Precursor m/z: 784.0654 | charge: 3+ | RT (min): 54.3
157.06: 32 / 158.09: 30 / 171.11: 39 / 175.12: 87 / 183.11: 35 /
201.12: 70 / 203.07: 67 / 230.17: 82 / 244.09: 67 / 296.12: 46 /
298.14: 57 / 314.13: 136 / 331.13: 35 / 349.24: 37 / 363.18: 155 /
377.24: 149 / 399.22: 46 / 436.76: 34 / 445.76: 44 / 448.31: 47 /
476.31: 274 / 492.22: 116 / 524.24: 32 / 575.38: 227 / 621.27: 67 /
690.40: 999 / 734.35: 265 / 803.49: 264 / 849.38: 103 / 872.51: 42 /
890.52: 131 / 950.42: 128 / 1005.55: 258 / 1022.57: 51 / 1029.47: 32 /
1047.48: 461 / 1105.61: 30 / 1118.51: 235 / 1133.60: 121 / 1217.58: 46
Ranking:
1. [TMT6plex]-FVVDLSDQVAPTDIEEGMR | near certain
Modified residues: a TMT 6/10/11-plex tag on the N-terminus | Formula: C99[13C]4H165N24[15N]O35S | Theoretical neutral mass: 2349.1725 Da | Mass error: +0.8 ppm | Share of listed intensity explained: 95% | Cleavages seen: 17 of 18 | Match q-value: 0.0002 | Protein match: 26S proteasome regulatory subunit 7 (Psmc2, Q63347) | Protein positions: 121-139 | Measured neutral mass: 2349.174 Da | Stretches of unproven order: G17-M18
Interpreted peaks: y_1-17 = 158.09, VA internal = 171.11, y_1 = 175.12, LS-18 internal = 183.11, LS internal = 201.12, SD internal = 203.07, cleaved tag = 230.17, DQ internal = 244.09, PTD-18 internal = 296.12, PTD internal = 314.13, SDQ internal = 331.13, a_1 = 349.24, y_3 = 363.18, b_1 = 377.24, a_2 = 448.31, b_2 = 476.31, y_4 = 492.22, y_9^2 = 524.24, b_3 = 575.38, y_5 = 621.27, b_4 = 690.40, y_6 = 734.35, b_5 = 803.49, y_7 = 849.38, b_6-18 = 872.51, b_6 = 890.52, y_8 = 950.42, b_7 = 1005.55, y_9-18 = 1029.47, y_9 = 1047.48, a_8 = 1105.61, y_10 = 1118.51, b_8 = 1133.60, y_11 = 1217.58

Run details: The sample material stems from Rattus norvegicus. Sample details: material: whole brain. enzyme=trypsin. Acquisition details: instrument Orbitrap Fusion, fragmentation HCD.